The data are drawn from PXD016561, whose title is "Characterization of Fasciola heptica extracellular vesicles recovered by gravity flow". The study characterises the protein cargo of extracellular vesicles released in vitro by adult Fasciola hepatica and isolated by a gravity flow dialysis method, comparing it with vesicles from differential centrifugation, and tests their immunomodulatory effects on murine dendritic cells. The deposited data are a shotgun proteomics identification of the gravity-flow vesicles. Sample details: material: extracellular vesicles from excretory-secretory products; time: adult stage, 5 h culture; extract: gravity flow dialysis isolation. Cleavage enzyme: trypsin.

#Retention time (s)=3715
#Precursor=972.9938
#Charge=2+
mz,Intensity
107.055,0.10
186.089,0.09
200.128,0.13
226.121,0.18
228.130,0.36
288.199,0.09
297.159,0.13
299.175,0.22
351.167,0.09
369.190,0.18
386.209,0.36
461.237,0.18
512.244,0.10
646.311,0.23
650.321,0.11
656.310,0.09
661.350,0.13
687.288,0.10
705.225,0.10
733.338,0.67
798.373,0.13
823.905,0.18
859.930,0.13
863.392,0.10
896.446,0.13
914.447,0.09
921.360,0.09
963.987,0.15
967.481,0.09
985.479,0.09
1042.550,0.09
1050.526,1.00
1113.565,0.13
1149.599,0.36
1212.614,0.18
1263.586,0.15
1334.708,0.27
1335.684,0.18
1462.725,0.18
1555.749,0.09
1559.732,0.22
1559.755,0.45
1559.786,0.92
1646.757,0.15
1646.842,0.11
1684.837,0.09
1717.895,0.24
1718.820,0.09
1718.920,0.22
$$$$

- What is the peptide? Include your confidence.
  VQASPQANVFAVSGQAENK
How sure: very high

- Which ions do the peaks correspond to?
  m/z 461.237: y4
m/z 646.311: y6
m/z 733.338: y7
m/z 1050.526: y10
m/z 1149.599: y11
m/z 1462.725: y14
m/z 1559.786: y15
m/z 1646.842: y16
m/z 823.905: y16++
m/z 299.175: b3
m/z 386.209: b4
m/z 1042.550: b10
m/z 1113.565: b11
m/z 1212.614: b12
m/z 1684.837: b17
m/z 914.447: y18-H2O++
m/z 963.987: precursor-H2O++
m/z 186.089: int(AN)
m/z 226.121: int(PQ)
m/z 297.159: int(PQA)